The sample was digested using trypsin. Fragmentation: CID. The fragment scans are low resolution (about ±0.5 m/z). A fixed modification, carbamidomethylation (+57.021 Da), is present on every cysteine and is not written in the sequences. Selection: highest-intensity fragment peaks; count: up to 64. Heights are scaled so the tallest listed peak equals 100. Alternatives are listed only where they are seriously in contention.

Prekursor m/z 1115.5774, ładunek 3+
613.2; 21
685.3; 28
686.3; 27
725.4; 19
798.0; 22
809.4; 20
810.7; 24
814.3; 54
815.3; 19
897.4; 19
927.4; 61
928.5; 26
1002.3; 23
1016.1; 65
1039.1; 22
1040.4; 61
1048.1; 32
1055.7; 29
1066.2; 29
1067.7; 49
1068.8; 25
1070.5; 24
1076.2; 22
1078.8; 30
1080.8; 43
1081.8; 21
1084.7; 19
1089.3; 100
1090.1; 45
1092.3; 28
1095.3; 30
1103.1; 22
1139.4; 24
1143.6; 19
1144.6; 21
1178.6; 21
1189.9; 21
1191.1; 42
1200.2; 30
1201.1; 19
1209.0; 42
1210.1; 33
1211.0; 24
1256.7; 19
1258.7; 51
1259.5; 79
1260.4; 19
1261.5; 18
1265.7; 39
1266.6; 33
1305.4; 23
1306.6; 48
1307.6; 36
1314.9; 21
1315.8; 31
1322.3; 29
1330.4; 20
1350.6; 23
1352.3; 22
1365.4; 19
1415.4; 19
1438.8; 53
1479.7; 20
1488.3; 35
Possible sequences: {"EGISQEALHTQMLTAVQEISHLIEPLASAAR isolated at M+1": "long shot, 35%", "EGISQEALHTQMLTAVQ[Deamidated]EISHLIEPLASAAR": "long shot, 10%", "EGISQ[Deamidated]EALHTQMLTAVQEISHLIEPLASAAR": "long shot, 10%"}
Observed mass: 3343.710 Da (M+1 peak)
Peaks accounted for (top candidate):
613.2; 21 (?)
685.3; 28 (y7)
686.3; 27 (?)
725.4; 19 (?)
798.0; 22 (?)
809.4; 20 (?)
810.7; 24 (?)
814.3; 54 (y8)
815.3; 19 (y8 M+1)
897.4; 19 (?)
927.4; 61 (y9)
928.5; 26 (y9 M+1)
1002.3; 23 (?)
1016.1; 65 (?)
1039.1; 22 (?)
1040.4; 61 (y10 or b19²⁺)
1048.1; 32 (?)
1055.7; 29 (?)
1066.2; 29 (?)
1067.7; 49 (?)
1068.8; 25 (?)
1070.5; 24 (?)
1076.2; 22 (?)
1078.8; 30 (?)
1080.8; 43 (?)
1081.8; 21 (?)
1084.7; 19 (?)
1089.3; 100 (?)
1090.1; 45 (?)
1092.3; 28 (?)
1095.3; 30 (?)
1103.1; 22 (?)
1139.4; 24 (y21²⁺)
1143.6; 19 (b21-H2O²⁺)
1144.6; 21 (?)
1178.6; 21 (?)
1189.9; 21 (y22²⁺)
1191.1; 42 (?)
1200.2; 30 (?)
1201.1; 19 (?)
1209.0; 42 (b22²⁺)
1210.1; 33 (?)
1211.0; 24 (?)
1256.7; 19 (b23-H2O²⁺)
1258.7; 51 (y23²⁺)
1259.5; 79 (?)
1260.4; 19 (?)
1261.5; 18 (?)
1265.7; 39 (b23²⁺)
1266.6; 33 (?)
1305.4; 23 (?)
1306.6; 48 (?)
1307.6; 36 (?)
1314.9; 21 (?)
1315.8; 31 (?)
1322.3; 29 (?)
1330.4; 20 (b24²⁺)
1350.6; 23 (y25²⁺)
1352.3; 22 (?)
1365.4; 19 (?)
1415.4; 19 (y26²⁺)
1438.8; 53 (?)
1479.7; 20 (?)
1488.3; 35 (?)